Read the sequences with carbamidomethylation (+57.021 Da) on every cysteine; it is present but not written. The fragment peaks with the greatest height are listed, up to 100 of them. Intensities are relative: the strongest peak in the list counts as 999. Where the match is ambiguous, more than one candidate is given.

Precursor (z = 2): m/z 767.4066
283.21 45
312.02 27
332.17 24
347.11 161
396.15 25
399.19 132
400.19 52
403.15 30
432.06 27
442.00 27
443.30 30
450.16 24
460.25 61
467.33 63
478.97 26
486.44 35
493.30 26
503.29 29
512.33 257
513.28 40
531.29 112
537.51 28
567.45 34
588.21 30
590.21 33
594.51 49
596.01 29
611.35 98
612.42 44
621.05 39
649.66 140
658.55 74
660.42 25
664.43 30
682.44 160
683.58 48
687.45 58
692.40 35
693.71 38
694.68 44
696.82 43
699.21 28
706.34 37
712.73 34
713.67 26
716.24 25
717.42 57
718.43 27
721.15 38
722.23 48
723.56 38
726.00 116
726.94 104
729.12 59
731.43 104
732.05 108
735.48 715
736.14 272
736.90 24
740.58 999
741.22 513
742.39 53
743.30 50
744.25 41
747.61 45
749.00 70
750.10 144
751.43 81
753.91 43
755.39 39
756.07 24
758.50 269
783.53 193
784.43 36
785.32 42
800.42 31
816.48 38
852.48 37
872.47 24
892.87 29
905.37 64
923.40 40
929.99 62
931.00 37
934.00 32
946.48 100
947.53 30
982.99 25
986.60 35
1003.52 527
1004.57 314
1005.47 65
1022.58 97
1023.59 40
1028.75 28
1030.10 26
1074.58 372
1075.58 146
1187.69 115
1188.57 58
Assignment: M(ox)AQLAGYTAVISHR [near certain]
Modified residues: oxidation on M1; Formula: C66H108N20O20S; Bonds covered: 9 of 13; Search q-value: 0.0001; Residues whose order the peaks leave open: M1-Q3, S12-R14
Ion assignments: y9 1003.52, y10 1074.58, y9 13C 1004.57, precursor-H2O++ 758.50, y4 512.33, y7 783.53, b3 347.11, y6 682.44, y10 13C 1075.58, y3 399.19, y11 1187.69, b5 531.29, y8 946.48, y5 611.35, b10 1022.58, b7 751.43, b9-H2O 905.37, b4 460.25, y11 13C 1188.57, y6 13C 683.58, y5 13C 612.42, b9 923.40, b10 13C 1023.59, b8 852.48, y7 13C 784.43, y8 13C 947.53, b4-NH3 443.30, y6-H2O 664.43, b6 588.21, a5 503.29

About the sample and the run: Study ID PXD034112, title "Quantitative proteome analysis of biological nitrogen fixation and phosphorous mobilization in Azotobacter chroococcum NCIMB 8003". Cells washed in phosphate buffer, sonicated, proteins precipitated with 2D Clean-Up kit, resuspended in urea buffer; label-free LC-MS/MS on Orbitrap Fusion. Sample conditions: organism: Azotobacter chroococcum; strain: NCIMB 8003; material: cells. The sample was digested using trypsin. The measurements used Orbitrap Fusion as the mass spectrometer and CID for fragmentation. Low-resolution MS/MS; allow 0.5 m/z on fragment masses.